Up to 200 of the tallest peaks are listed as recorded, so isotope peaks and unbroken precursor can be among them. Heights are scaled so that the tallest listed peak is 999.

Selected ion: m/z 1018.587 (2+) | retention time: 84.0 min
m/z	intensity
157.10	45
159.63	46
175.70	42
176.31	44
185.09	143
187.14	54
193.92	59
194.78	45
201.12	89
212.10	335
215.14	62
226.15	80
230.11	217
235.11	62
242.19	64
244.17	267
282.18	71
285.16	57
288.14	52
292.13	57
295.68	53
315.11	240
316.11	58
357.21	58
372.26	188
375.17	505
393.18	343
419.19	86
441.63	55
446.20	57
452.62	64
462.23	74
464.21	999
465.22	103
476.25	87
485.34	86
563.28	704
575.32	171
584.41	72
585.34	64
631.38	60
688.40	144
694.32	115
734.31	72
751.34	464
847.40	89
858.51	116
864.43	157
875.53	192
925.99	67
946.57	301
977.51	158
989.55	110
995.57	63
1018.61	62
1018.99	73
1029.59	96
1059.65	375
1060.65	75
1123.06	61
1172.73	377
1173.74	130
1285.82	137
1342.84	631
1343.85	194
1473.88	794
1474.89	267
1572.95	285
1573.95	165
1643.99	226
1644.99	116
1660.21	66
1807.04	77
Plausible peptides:
1. [Carbamidomethyl]-ATYAVMGLLIAYQVLKPK [moderate, 70%]
Fragment ions:
mz,ion
212.10,b2-H2O
226.15,y2-H2O
230.11,b2
235.11,internal-YA
242.19,internal-LK
244.17,y2
288.14,internal-VMG
292.13,internal-YQ
372.26,y3
375.17,b3-H2O
393.18,b3
446.20,b4-H2O
462.23,internal-AYQV
464.21,b4
465.22,internal-YAVM
476.25,internal-IAYQ
485.34,y4
563.28,b5
584.41,y5
694.32,b6
751.34,b7
858.51,y7-NH3
864.43,b8
875.53,y7
946.57,y8
977.51,b9
1059.65,y9
1060.65,y9 isotope
1172.73,y10
1173.74,y10 isotope
1285.82,y11
1342.84,y12
1343.85,y12 isotope
1473.88,y13
1474.89,y13 isotope
1572.95,y14
1573.95,y14 isotope
1643.99,y15
1644.99,y15 isotope

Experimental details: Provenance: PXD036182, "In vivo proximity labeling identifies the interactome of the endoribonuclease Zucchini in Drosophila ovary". This one is from Drosophila melanogaster. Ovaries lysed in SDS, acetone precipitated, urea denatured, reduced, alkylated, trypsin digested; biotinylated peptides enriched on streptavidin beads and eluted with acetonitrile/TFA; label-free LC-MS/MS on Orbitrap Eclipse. The sample: material: ovary; extract: streptavidin-enriched biotinylated peptides. Enzyme: trypsin. Fragmentation: HCD; instrument: Orbitrap Eclipse.